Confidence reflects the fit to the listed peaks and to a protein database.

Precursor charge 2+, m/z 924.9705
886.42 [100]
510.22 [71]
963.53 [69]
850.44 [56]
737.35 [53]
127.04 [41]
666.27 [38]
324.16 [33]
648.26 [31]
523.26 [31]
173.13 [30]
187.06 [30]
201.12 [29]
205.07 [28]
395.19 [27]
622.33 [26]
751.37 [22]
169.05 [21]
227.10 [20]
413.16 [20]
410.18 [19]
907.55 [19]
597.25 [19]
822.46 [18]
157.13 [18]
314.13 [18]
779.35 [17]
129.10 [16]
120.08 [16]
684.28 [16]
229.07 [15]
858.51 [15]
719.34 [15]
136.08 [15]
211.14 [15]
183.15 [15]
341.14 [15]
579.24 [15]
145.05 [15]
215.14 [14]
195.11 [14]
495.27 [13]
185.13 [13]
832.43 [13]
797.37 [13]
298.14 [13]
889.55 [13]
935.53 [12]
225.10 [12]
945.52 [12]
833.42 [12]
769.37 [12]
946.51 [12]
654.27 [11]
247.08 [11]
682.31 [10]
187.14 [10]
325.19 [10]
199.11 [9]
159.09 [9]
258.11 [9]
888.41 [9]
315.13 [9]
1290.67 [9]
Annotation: y2-H2O+ at 185.13; b2+ at 225.10; PEA internal at 298.14; PPE internal at 324.16; PPEA internal at 395.19; b4+ at 410.18; a5+ at 495.27; PPEAD internal at 510.22; b5+ at 523.26; PPEADS internal at 597.25; b6+ at 622.33; b7-H2O+ at 719.34; b7+ at 737.35; b8-H2O+ at 832.43; b8-NH3+ at 833.42; b8+ at 850.44; y9+ at 886.42; a9+ at 935.53; b9-H2O+ at 945.52; b9-NH3+ at 946.51; b9+ at 963.53
Sequence: HSNALVDILPPEADSSIA
Probability: 0.90
Competing matches: none
PTMs: none
Molecular formula: C80H129N21O29
Error: -0.0 ppm
Explained intensity: 46%
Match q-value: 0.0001
Measured neutral mass: 1847.926 Da
Residues the ladder does not order: H1-S2, N3-A4, P10-A18

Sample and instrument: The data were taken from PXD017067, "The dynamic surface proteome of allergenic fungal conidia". The protease here was trypsin. Instrument used: Q Exactive.